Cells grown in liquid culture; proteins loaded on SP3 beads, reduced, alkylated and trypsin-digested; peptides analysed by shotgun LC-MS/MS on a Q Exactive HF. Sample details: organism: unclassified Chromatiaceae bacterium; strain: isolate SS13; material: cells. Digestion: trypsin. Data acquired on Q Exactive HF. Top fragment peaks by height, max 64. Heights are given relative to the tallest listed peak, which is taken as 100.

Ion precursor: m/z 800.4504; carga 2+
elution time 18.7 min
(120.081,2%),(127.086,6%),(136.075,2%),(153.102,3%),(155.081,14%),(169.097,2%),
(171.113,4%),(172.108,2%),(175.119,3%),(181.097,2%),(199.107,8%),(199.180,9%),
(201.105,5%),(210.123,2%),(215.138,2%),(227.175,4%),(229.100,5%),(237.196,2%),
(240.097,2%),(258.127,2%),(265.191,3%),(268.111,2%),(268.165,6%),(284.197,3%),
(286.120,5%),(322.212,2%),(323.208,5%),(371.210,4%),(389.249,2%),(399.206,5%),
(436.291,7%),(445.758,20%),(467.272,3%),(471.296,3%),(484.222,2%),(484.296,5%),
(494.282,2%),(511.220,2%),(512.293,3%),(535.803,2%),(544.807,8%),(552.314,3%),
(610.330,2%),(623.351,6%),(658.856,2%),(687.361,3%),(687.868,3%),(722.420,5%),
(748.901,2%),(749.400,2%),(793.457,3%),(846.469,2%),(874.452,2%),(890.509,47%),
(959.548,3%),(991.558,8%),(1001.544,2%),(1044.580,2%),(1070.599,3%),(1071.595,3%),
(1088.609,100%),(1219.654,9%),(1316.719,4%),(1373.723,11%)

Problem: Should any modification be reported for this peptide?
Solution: None.

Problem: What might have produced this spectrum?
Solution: LLGPMPTPAVAYLTR
Posterior probability: 99%
Lower-ranked matches: n/a

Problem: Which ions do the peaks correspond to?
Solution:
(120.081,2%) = ?,(127.086,6%) = internal-GP-CO,(136.075,2%) = immonium Y,(153.102,3%) = ?,(155.081,14%) = internal-GP,(169.097,2%) = internal-PA,
(171.113,4%) = internal-LG,(172.108,2%) = ?,(175.119,3%) = y1,(181.097,2%) = internal-PT-H2O,(199.107,8%) = internal-PT,(199.180,9%) = a2,
(201.105,5%) = internal-PM-CO,(210.123,2%) = ?,(215.138,2%) = internal-LT,(227.175,4%) = b2,(229.100,5%) = internal-PM,(237.196,2%) = ?,
(240.097,2%) = ?,(258.127,2%) = ?,(265.191,3%) = ?,(268.111,2%) = ?,(268.165,6%) = internal-LGP,(284.197,3%) = b3,
(286.120,5%) = internal-GPM,(322.212,2%) = ?,(323.208,5%) = ?,(371.210,4%) = ?,(389.249,2%) = y3,(399.206,5%) = internal-LGPM,
(436.291,7%) = ?,(445.758,20%) = y8^2+,(467.272,3%) = ?,(471.296,3%) = ?,(484.222,2%) = ?,(484.296,5%) = a5,
(494.282,2%) = b5-H2O,(511.220,2%) = ?,(512.293,3%) = b5,(535.803,2%) = y10-H2O^2+,(544.807,8%) = y10^2+,(552.314,3%) = y4,
(610.330,2%) = y11^2+,(623.351,6%) = y5,(658.856,2%) = y12^2+,(687.361,3%) = y13^2+,(687.868,3%) = y13^2+ isotope,(722.420,5%) = y6,
(748.901,2%) = ?,(749.400,2%) = ?,(793.457,3%) = y7,(846.469,2%) = ?,(874.452,2%) = ?,(890.509,47%) = y8,
(959.548,3%) = ?,(991.558,8%) = y9,(1001.544,2%) = ?,(1044.580,2%) = ?,(1070.599,3%) = y10-H2O,(1071.595,3%) = y10-H2O isotope,
(1088.609,100%) = y10,(1219.654,9%) = y11,(1316.719,4%) = ?,(1373.723,11%) = y13